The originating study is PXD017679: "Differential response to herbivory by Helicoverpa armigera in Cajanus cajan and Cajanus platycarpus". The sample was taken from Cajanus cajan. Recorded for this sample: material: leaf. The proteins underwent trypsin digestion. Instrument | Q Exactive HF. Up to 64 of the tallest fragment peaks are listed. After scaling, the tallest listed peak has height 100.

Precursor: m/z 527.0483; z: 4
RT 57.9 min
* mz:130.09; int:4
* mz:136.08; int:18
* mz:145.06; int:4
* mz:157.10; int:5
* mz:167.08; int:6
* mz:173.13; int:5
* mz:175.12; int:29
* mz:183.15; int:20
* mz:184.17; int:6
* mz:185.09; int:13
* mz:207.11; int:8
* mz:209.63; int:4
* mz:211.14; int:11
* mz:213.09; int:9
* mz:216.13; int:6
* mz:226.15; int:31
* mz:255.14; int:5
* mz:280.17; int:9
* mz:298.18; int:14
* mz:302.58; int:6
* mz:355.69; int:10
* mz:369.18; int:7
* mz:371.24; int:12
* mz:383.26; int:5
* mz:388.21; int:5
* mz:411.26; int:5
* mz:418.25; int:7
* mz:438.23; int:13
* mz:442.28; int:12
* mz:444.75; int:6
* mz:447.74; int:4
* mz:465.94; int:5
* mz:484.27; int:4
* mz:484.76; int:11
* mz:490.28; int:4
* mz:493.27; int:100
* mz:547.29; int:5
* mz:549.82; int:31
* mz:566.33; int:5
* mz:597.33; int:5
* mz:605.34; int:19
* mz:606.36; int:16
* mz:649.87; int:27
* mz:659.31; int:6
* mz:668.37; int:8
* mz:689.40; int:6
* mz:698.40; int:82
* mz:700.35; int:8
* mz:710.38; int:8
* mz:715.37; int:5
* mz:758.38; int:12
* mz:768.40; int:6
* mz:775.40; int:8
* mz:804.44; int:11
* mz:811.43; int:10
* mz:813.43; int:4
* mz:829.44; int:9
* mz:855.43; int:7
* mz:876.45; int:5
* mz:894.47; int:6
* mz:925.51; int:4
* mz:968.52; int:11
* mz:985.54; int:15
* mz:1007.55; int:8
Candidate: GSKPKPDPSILPIVEESRR
Confidence: very strong
Formula: C92H157N27O29
Monoisotopic mass: 2104.1641 Da
Mass error: +0.0 ppm
Intensity explained: 77%
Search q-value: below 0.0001
From protein: Peroxisomal fatty acid beta-oxidation multifunctional protein (KK1_013290, A0A151TIU1)
Position in protein: 587-605
Organism: Cajanus cajan
Measured neutral mass: 2104.164 Da
Residues whose order the peaks leave open: G1-S2, K3-K5, P6-D7, V14-E15, S17-R18
Fragment assignments:
ion	m/z
y8(2+)	493.27
y12(2+)	698.40
KP internal	226.15
y9(2+)	549.82
y1	175.12
y11(2+)	649.87
LP-CO internal	183.15
y10(2+)	606.36
y8	985.54
PSI internal	298.18
PS internal	185.09
PKPD internal	438.23
y6-NH3	758.38
y14(2+)	804.44
y8-NH3	968.52
LP internal	211.14
y8-NH3(2+)	484.76
b7(2+)	355.69
PSI-H2O internal	280.17
PD internal	213.09
b7	710.38
y6	775.40
b10	1007.55
y3	418.25
y7(2+)	444.75
PS-H2O internal	167.08
SK internal	216.13
y12-H2O(2+)	689.40
b9	894.47
y5-NH3	659.31
y6(2+)	388.21
b3-H2O	255.14
b9-H2O	876.45
PS-CO internal	157.10
y12(3+)	465.94
y4	547.29
PSIL internal	411.26
b2	145.06
b9(2+)	447.74
y3(2+)	209.63
y8-H2O(2+)	484.27